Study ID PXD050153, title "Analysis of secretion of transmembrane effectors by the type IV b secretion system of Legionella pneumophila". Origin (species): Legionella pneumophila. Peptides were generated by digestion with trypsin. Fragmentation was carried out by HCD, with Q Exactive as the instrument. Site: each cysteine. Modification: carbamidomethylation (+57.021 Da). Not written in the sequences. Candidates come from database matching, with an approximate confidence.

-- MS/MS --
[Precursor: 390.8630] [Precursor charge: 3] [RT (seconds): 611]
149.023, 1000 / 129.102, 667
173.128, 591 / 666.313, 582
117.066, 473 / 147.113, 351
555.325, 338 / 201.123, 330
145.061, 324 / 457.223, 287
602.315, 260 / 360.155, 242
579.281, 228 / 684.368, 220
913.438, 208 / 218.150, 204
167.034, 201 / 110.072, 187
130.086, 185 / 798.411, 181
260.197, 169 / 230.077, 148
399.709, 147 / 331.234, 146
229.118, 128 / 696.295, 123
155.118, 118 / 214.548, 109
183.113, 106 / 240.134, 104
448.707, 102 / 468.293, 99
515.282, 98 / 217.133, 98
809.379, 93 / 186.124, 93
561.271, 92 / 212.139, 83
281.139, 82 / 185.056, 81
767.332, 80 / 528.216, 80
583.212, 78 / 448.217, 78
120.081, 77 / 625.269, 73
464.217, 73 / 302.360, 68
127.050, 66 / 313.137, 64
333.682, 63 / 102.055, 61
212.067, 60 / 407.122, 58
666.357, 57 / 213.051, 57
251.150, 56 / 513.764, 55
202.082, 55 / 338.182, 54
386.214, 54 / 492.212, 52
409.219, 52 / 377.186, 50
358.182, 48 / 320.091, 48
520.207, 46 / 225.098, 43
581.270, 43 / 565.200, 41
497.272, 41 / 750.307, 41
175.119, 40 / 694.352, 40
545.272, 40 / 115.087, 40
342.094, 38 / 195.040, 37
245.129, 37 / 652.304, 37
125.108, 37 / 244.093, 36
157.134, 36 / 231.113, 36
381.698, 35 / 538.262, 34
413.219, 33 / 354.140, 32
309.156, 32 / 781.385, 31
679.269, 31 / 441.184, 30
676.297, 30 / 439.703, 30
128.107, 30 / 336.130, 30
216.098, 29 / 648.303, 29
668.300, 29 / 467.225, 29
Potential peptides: {"GSLDNESHLAK": "99%"}
Elemental formula: C48H79N15O19
Precursor error: -0.4 ppm
Matched intensity: 43%
Measured neutral mass: 1169.567 Da
Peaks accounted for: 147.11 [y1]; 218.15 [y2]; 331.23 [y3]; 468.29 [y4]; 555.33 [y5]; 684.37 [y6]; 798.41 [y7]; 399.71 [y7^2]; 913.44 [y8]; 457.22 [y8^2]; 513.76 [y9^2]; 145.06 [b2]; 129.10 [y1-H2O]; 130.09 [y1-NH3]; 201.12 [y2-NH3]; 666.36 [y6-H2O]; 333.68 [y6-H2O^2]; 781.39 [y7-NH3]; 448.22 [y8-H2O^2]; 448.71 [y8-NH3^2]; 127.05 [b2-H2O]; 240.13 [b3-H2O]; 117.07 [a2]; 336.13 [internal-ESH-H2O]; 338.18 [internal-SHL]; 354.14 [internal-ESH]; 409.22 [internal-SHLA]; 467.23 [internal-ESHL]; 102.06 [immonium E]; 110.07 [immonium H]